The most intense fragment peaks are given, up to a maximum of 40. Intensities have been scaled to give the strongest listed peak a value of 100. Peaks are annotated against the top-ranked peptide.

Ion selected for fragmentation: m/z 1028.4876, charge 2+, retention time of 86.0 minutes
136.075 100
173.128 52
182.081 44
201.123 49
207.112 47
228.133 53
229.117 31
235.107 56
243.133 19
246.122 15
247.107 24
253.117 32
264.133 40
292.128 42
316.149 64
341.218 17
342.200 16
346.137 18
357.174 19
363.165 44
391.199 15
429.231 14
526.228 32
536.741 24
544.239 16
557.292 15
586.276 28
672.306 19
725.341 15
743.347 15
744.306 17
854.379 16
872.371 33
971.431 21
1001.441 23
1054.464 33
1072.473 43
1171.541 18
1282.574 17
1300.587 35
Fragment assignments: 182.081: y1; 253.117: y2; 544.239: y4; 201.123: b2; 316.149: b3; 429.231: b4; 557.292: b5; 743.347: b7; 1001.441: b9; 1072.473: b10; 1171.541: b11; 1300.587: b12; 235.107: y2-H2O; 526.228: y4-H2O; 725.341: b7-H2O; 854.379: b8-H2O; 1054.464: b10-H2O; 1282.574: b12-H2O; 173.128: a2; 228.133: internal VQ; 229.117: internal DL; 243.133: internal EL; 264.133: internal QY-CO; 292.128: internal QY; 341.218: internal LVQ; 342.200: internal VEL; 357.174: internal DLQ; 363.165: internal QYA; 391.199: internal VQY; 136.075: Imm-Y
Suggested sequence: TVDLQDAEEAVELVQYAY
Confidence: near certain
Competing matches: none
Monoisotopic mass: 2054.9684 Da
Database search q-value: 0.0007
Source protein: DNA replication licensing factor MCM3 (Mcm3, P25206)
Precursor neutral mass: 2054.961 Da
Termini: one end was not made by the enzyme

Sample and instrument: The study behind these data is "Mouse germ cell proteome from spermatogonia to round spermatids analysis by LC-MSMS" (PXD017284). The specimen is from Mus musculus. Experimental condition: material: male germ cells; fraction: fraction 1. The proteins had been digested by trypsin. Instrument: Q Exactive HF (fragmentation by HCD).